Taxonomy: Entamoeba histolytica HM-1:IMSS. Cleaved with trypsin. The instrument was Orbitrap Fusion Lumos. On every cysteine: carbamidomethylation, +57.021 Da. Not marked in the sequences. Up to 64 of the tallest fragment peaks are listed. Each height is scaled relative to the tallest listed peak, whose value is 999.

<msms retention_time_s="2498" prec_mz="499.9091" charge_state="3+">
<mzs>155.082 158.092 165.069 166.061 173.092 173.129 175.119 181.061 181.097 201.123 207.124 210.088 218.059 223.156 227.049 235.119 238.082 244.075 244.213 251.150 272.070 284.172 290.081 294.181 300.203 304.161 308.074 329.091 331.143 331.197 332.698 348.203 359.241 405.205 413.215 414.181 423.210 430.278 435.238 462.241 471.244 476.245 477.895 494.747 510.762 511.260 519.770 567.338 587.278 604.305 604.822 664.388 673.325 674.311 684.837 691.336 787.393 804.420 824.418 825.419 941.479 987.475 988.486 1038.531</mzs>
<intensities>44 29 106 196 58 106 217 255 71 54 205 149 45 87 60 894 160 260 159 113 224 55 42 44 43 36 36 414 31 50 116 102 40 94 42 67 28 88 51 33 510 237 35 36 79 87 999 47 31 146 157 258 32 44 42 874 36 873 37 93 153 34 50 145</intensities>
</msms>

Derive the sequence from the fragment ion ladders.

The uncharged mass of the precursor at m/z 499.9091 (3+) is 1496.705 Da.

y-ion ladder, read starting at the C-terminus, from H2O plus a proton (19.018):
y1 175.119: +156.101 = R
y2 304.161: +129.042 = E
y3 405.205: +101.044 = T
y4 476.245: +71.040 = A
y5 604.305: +128.060 = Q
y6 691.336: +87.031 = S
y7 804.420: +113.084 = L/I
y8 941.479: +137.059 = H
y9 1038.531: +97.052 = P
Last y ion to whole peptide (MH+): 459.18 = a gap, left open

Putting the steps together: [459.18 Da]PHLSQATER. This is not a full sequence. Any L could be I.

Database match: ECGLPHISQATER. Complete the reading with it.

459.18: EC(+57.02)GL, 459.179 by calculation
Its calculated mass is 1496.704 Da, and the precursor gives 1496.705.

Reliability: 0.99
Marked peaks:
- 175.119: y1
- 304.161: y2
- 405.205: y3
- 476.245: y4
- 604.305: y5
- 691.336: y6
- 804.420: y7
- 941.479: y8
- 471.244: y8^2
- 1038.531: y9
- 519.770: y9^2
- 604.822: y11^2
- 684.837: y12^2
- 290.081: b2
- 158.092: y1-NH3
- 587.278: y5-NH3
- 673.325: y6-H2O
- 674.311: y6-NH3
- 787.393: y7-NH3
- 462.241: y8-H2O^2
- 510.762: y9-H2O^2
- 511.260: y9-NH3^2
- 272.070: b2-H2O
- 329.091: b3-H2O
- 155.082: int(AT-H2O)
- 173.092: int(AT)
- 173.129: int(IS-CO)
- 201.123: int(IS)
- 207.124: int(PH-CO)
- 218.059: int(CG)
- 223.156: int(HI-CO)
- 235.119: int(PH)
- 251.150: int(HI)
- 331.143: int(CGL)
- 348.203: int(LPH)